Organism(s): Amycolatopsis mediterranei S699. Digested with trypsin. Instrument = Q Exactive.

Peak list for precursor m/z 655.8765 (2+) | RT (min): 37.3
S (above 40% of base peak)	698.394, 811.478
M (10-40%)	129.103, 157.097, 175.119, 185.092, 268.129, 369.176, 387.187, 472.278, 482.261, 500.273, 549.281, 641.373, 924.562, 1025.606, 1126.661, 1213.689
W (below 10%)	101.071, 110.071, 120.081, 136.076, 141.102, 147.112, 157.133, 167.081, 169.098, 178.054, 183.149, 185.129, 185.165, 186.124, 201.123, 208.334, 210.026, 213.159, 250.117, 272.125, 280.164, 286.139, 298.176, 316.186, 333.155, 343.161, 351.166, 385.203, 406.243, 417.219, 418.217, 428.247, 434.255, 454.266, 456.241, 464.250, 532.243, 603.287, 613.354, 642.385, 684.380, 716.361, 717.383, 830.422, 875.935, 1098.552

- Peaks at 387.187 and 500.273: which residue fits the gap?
  Difference 113.086, in line with leucine or isoleucine (L/I) (residue mass 113.084).

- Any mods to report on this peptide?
  None to report.

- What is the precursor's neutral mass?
  First m/z − 1.00728, then × 2: 1309.738 Da.

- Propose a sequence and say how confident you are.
  PSTTIIGPNAAIR
How sure: confident

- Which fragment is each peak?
  175.119,y1 +R
641.373,y6
698.394,y7 +G
811.478,y8 +I
406.243,y8++
924.562,y9 +I
1025.606,y10 +T
1126.661,y11 +T
1213.689,y12 +S
185.092,b2 +PS
286.139,b3 +T
387.187,b4 +T
500.273,b5 +I
613.354,b6 +I
167.081,b2-H2O
268.129,b3-H2O
369.176,b4-H2O
482.261,b5-H2O
157.097,a2
472.278,a5
157.133,internal AI-CO
185.129,internal AI
298.176,internal TTI-H2O
316.186,internal TTI

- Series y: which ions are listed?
  y1, y6, y7, y8, y9, y10, y11 and y12.

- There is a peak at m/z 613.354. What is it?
  Identity of m/z 613.354: b6 - the first 6 residues (PSTTII), charge 1+.